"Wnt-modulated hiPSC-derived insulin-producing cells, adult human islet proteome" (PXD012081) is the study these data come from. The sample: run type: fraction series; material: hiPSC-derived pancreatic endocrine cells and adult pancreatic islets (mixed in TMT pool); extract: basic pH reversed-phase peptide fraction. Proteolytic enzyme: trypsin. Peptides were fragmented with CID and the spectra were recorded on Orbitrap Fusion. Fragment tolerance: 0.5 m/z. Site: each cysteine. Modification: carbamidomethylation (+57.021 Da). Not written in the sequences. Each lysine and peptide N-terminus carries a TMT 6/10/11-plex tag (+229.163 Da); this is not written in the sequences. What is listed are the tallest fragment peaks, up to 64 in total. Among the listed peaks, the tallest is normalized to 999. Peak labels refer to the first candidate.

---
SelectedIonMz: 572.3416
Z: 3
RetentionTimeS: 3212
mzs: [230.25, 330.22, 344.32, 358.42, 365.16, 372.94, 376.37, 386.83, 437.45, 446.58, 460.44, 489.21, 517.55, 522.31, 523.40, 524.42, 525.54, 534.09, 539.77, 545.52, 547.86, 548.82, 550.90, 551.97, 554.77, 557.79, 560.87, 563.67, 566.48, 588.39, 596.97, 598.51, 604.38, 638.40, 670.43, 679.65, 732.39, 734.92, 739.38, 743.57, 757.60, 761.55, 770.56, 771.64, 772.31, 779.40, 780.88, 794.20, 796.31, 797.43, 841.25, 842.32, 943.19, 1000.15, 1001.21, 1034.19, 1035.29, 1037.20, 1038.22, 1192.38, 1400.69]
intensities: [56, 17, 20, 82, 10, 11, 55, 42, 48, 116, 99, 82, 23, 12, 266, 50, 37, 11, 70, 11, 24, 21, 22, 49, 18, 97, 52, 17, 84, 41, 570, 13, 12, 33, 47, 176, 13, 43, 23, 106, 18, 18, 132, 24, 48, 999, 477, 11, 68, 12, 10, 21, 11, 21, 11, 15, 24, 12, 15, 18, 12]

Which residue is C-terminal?
The residue is lysine (K).

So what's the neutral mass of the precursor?
It comes to 1714.003 Da, via (m/z − 1.00728) × 3.

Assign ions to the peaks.
376.37 -> y1, 386.83 -> b3(2+), 460.44 -> b4(2+), 489.21 -> b5(2+), 523.40 -> y2, 524.42 -> y2 iso1, 539.77 -> b6(2+), 566.48 -> p-H2O(3+), 596.97 -> b7(2+), 638.40 -> y3, 679.65 -> y8(2+), 739.38 -> y4, 779.40 -> y5-NH3, 796.31 -> y5, 797.43 -> y5 iso1

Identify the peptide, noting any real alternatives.
QKGFGTDFK [very strong, 99%]

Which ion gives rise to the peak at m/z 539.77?
That peak, m/z 539.77, is b6(2+): the first 6 residues (QKGFGT), charge 2+.